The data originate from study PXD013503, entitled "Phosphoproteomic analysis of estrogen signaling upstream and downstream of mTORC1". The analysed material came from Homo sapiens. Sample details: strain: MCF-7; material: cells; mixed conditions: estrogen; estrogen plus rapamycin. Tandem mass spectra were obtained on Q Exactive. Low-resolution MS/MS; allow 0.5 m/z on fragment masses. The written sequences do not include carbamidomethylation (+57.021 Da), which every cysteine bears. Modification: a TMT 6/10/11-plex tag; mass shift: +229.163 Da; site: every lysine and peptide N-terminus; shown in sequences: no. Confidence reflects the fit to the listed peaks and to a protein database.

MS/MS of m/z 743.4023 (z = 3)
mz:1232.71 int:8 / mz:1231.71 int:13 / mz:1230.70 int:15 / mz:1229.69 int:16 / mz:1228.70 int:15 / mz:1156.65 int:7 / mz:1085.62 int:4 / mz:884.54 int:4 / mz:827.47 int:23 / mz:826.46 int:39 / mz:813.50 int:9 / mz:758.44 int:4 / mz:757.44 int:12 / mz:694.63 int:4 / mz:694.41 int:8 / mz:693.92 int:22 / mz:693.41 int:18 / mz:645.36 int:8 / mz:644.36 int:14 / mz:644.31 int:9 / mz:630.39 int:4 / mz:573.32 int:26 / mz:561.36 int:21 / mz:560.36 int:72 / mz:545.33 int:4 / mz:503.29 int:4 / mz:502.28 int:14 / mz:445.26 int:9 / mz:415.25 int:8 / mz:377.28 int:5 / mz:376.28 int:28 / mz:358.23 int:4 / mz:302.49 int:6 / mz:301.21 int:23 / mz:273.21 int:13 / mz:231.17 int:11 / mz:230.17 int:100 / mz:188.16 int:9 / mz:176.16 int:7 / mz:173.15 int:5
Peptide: not identified
Measured neutral mass: 2227.185 Da